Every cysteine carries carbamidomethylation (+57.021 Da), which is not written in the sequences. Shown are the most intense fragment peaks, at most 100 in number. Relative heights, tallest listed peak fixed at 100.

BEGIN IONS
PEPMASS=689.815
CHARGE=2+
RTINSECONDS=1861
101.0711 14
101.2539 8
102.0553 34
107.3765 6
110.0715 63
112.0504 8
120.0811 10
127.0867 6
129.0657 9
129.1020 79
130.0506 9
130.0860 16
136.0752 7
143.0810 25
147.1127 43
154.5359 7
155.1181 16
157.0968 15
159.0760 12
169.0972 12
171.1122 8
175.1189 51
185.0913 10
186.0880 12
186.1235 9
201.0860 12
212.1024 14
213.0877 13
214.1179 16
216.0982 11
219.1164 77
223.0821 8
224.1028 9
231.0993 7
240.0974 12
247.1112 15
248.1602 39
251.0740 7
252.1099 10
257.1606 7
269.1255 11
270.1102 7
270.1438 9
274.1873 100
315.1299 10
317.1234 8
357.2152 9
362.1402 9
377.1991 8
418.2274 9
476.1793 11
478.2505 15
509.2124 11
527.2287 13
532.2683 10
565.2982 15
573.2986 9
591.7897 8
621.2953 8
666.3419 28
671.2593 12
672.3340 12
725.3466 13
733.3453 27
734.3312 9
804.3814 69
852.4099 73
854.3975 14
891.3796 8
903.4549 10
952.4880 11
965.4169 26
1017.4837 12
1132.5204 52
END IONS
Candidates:
1. M(ox)VDNVANSEEVR | very strong, 99%
Formula: C54H91N17O23S
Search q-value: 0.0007
Protein: Uncharacterized protein (D9Q98_001183, A0A9D4U045)
Residues: 439-450
Stretches of unproven order: M1-V2, N7-S8
Fragment assignments:
immonium E 102.06
y1 175.12
a2 219.12
b2 247.11
y2-NH3 257.16
y2 274.19
b3 362.14
b4 476.18
y4 532.27
y6 733.35
y7 804.38
y8 903.45
y9 1017.48
y10 1132.52

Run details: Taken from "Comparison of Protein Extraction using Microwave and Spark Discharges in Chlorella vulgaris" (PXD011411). organism=Chlorella vulgaris. The sample: material: whole cells; treatment: spark discharge; extract: pellet; time: directly processed. The protein sample was treated with trypsin for digestion. Instrument used: Q Exactive. Fragmentation used: HCD.